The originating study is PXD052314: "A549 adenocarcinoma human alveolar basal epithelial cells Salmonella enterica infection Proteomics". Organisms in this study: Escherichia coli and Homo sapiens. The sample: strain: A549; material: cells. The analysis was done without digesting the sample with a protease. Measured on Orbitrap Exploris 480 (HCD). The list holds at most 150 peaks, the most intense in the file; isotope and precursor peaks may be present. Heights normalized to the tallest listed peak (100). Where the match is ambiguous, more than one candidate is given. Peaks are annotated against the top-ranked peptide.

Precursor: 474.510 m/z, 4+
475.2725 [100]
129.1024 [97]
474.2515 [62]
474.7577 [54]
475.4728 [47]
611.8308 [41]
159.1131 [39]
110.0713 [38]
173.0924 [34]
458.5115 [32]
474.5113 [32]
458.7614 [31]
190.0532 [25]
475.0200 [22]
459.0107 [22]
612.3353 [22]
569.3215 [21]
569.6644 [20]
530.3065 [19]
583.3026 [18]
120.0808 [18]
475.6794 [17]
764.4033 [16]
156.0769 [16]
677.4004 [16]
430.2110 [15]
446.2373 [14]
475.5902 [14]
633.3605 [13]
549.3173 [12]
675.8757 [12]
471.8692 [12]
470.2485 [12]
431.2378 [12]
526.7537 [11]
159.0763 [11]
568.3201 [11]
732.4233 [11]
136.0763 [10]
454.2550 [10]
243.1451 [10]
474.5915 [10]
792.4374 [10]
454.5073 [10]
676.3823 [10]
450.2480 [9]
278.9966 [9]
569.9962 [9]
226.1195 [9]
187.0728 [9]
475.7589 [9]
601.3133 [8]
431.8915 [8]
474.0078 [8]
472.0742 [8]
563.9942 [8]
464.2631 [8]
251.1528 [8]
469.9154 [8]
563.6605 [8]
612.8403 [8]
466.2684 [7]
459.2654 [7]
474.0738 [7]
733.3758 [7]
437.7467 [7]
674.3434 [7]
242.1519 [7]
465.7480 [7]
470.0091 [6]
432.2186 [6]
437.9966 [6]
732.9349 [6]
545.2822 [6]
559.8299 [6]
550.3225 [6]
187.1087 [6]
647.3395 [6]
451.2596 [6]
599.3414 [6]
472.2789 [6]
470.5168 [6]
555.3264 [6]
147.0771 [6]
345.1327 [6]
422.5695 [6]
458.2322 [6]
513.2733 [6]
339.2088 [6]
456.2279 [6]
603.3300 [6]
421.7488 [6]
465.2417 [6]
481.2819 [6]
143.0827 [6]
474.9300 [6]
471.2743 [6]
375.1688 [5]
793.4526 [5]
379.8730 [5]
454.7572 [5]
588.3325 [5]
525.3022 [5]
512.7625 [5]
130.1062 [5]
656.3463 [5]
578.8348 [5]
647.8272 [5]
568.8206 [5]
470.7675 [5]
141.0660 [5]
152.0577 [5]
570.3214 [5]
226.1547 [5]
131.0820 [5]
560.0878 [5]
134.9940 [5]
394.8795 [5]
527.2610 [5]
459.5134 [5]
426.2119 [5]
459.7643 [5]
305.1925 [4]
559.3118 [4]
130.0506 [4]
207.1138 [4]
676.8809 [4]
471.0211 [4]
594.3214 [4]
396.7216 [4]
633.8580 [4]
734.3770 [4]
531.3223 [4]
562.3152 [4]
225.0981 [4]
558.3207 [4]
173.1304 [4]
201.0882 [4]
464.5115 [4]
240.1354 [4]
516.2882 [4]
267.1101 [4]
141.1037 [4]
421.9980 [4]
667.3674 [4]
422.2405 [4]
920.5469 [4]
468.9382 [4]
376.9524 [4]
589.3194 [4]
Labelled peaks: 450.2480 (y3) | 549.3173 (y4) | 677.4004 (y5) | 339.2088 (y5(2+)) | 792.4374 (y6) | 396.7216 (y6(2+)) | 920.5469 (y7) | 568.3201 (y9(2+)) | 611.8308 (y10(2+)) | 675.8757 (y11(2+)) | 732.4233 (y12(2+)) | 531.3223 (y13(3+)) | 569.3215 (y14(3+)) | 190.0532 (b1) | 545.2822 (b4) | 516.2882 (y8-NH3(2+)) | 559.3118 (y9-H2O(2+)) | 603.3300 (y10-NH3(2+)) | 667.3674 (y11-NH3(2+)) | 656.3463 (b5-NH3) | 458.5115 (precursor-CH4SO(4+)) | 470.0091 (precursor-H2O(4+)) | 470.2485 (precursor-NH3(4+)) | 474.5113 (precursor(4+)) | 120.0808 (immonium F) | 458.7614 (precursor-CH4SO(4+) iso1) | 459.0107 (precursor-CH4SO(4+) iso2) | 459.2654 (precursor-CH4SO(4+) iso3) | 474.7577 (precursor(4+) iso1) | 550.3225 (y4 iso1) | 568.8206 (y9(2+) iso1) | 612.3353 (y10(2+) iso1) | 612.8403 (y10(2+) iso2) | 676.3823 (y11(2+) iso1) | 676.8809 (y11(2+) iso2)
Peptide candidates: {"[Acetyl]-M[Oxidation]NKLKSSQKDKVRQF": "secure"}
Matched intensity: 29%
Cleavages seen: 11 of 14
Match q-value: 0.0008
From protein: DCN1-like protein 1 (DCUN1D1, Q96GG9)
Observed mass: 1894.011 Da